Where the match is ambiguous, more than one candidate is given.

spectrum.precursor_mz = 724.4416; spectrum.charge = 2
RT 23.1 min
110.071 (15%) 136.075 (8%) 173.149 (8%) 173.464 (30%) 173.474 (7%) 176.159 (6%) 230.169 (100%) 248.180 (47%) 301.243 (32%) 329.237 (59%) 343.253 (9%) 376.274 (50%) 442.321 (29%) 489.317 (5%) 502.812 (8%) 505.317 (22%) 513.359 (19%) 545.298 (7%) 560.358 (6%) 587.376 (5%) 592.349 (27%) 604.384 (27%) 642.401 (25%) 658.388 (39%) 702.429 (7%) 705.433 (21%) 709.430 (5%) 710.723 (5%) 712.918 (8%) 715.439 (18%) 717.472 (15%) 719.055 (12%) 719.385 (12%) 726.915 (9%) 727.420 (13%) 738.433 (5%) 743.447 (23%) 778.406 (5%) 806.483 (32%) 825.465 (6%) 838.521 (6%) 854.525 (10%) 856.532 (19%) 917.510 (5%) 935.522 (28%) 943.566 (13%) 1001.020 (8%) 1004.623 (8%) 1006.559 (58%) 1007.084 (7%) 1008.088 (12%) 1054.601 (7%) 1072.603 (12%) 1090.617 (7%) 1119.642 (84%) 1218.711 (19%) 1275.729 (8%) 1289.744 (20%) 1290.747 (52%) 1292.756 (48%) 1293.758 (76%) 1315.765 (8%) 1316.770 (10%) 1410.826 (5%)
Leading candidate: [+229.1629]-VIAETLSEK[+229.1629] (99%)
PTMs: a TMT 6/10/11-plex tag on the N-terminus and a TMT 6/10/11-plex tag on K9
Molecular formula: C59[13C]8H116N12[15N]2O20
Error: -0.9 ppm
Protein match: Transcription initiation factor IIA subunit 2 (CTHT_0034600, G0S6E2)
Protein positions: 48-56
Observed mass: 1446.869 Da
Stretches of unproven order: none
Assigned peaks:
230.169 tag ion
301.243 a1
329.237 b1
376.274 y1
442.321 b2
505.317 y2
513.359 b3
592.349 y3
642.401 b4
705.433 y4
715.439 precursor-H2O++
743.447 b5
806.483 y5
838.521 b6-H2O
856.532 b6
917.510 y6-H2O
935.522 y6
943.566 b7
1006.559 y7
1054.601 b8-H2O
1072.603 b8
1119.642 y8

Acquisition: The sample was obtained from Thermochaetoides thermophila. Sample conditions: strain: CGMCC 3.17990; material: mycelium; medium: CCM medium; time: 3 days growth; temperature: 30, 50 and 55 °C mixed in one TMT set; fraction: 18. Cleavage enzyme: trypsin. Precursors were fragmented using HCD; instrument: Q Exactive Plus.